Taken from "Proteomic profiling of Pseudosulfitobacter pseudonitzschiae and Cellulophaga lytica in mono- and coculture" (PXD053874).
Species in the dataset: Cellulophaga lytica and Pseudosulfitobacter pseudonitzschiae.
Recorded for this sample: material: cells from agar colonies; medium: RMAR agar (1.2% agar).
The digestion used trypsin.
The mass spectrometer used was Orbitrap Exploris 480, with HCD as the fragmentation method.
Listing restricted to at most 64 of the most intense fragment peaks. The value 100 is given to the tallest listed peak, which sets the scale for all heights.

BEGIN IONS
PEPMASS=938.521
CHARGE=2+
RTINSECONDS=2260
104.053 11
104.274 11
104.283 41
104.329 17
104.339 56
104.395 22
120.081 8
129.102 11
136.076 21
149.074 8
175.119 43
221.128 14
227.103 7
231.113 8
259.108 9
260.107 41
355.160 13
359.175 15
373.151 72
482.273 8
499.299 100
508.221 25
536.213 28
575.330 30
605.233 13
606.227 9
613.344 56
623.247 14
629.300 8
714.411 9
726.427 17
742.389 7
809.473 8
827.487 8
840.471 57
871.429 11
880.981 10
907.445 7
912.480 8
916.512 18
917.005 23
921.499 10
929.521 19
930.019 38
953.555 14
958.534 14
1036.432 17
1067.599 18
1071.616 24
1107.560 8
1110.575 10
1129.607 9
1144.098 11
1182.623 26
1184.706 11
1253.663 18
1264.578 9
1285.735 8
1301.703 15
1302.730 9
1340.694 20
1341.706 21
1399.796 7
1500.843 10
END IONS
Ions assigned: 175.119 is y(1)+ | 260.107 is b(2)+ | 930.019 is p-H2O++ isotope | 575.330 is y(5)+ | 1071.616 is y(9)-NH3+ | 929.521 is p-H2O++ | 359.175 is b(3)+ | 1301.703 is b(11)+ | 958.534 is y(8)-NH3+ | 104.053 is Imm-M | 1184.706 is y(10)-NH3+ | 1500.843 is y(13)-NH3+ | 714.411 is y(6)-NH3+ | 827.487 is y(7)-NH3+ | 1285.735 is y(11)-NH3+ | 120.081 is Imm-F | 1399.796 is y(12)-NH3+
Ranking:
  MQVTNTILMIRPVGFR - 90%
Mods: none
Formula: C83H142N24O21S2
Bond coverage: 4 of 15
Taxon: Cellulophaga lytica
Order taken from the database: M1-Q2, T4-R11, P12-F15